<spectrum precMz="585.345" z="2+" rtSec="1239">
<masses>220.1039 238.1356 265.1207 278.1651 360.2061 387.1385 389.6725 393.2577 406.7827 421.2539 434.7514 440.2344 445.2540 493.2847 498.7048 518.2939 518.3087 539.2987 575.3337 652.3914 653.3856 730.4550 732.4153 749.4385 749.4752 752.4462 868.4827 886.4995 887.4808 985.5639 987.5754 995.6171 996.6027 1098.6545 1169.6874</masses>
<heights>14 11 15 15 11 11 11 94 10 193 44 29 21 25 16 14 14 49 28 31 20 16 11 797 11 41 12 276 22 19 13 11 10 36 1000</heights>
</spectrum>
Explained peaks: 440.2344: y4 | 539.2987: y5 +V | 652.3914: y6 +L | 749.4385: y7 +P | 886.4995: y8 +H | 985.5639: y9 +V | 493.2847: y9^2+ | 1098.6545: y10 +I | 421.2539: b4 | 518.3087: b5 +P | 730.4550: b7 +LV | 732.4153: y7-NH3 | 393.2577: a4 | 1169.6874: precursor
Sequence: AIVHPLVGAHR
Estimated confidence: 99%
Intensity explained: 88%; Cleavages seen: 7 of 10; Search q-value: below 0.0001; Neutral mass: 1168.675 Da; Specificity: one end was not made by the enzyme; Order not shown by the fragments: G8-R11

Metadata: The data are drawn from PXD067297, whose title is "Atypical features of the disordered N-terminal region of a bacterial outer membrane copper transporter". The specimen is from Caulobacter vibrioides NA1000. Recorded for this sample: strain: NA1000; medium: PYE. The proteins were cleaved with trypsin. Instrument used: timsTOF Pro.